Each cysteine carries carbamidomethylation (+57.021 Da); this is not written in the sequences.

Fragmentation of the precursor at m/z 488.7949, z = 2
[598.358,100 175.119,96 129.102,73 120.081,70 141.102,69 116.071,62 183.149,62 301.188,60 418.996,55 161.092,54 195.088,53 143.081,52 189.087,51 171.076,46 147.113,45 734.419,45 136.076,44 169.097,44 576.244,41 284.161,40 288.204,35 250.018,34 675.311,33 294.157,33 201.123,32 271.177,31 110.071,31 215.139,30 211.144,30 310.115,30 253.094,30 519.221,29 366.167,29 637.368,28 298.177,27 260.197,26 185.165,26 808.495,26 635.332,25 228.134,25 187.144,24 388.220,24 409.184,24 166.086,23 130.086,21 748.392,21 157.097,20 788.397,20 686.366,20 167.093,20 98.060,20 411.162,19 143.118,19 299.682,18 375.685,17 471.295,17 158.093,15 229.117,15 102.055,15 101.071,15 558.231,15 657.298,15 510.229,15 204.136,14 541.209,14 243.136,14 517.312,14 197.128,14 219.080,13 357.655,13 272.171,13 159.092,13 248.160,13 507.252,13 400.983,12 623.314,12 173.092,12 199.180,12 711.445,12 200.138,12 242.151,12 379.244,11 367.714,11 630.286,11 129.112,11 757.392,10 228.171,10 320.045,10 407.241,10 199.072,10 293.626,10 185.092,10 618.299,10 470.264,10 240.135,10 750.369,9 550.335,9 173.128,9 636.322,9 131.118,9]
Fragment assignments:
m/z 598.358: y(6)
m/z 129.102: y(1)-H2O
m/z 141.102: a(2)
m/z 301.188: y(3)
m/z 147.113: y(1)
m/z 169.097: b(2)
m/z 284.161: y(3)-NH3
m/z 808.495: y(8)
m/z 388.220: y(4)
m/z 130.086: y(1)-NH3
m/z 299.682: y(6) 2+
m/z 204.136: y(2)
m/z 711.445: y(7)
m/z 242.151: y(5)-H2O 2+
Potential peptides:
  PAPLPLSPGK (very high)
Modified residues: none; Formula: C46H77N11O12; Precursor error: -0.1 ppm; Share of listed intensity explained: 21%; Bond coverage: 7 of 9; Source protein: Transcription factor Sp2 (SP2, Q02086); Location: 72-81; Precursor neutral mass: 975.575 Da

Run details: This one is from Homo sapiens. Conditions of this sample: strain: OSU-CLL; material: cells; treatment: alkyne-tagged analog 19; time: 2 h; extract: click-chemistry biotin azide streptavidin pull-down, tryptic digest. The proteins had been digested by trypsin. Instrument and fragmentation method: Orbitrap Fusion Lumos, HCD.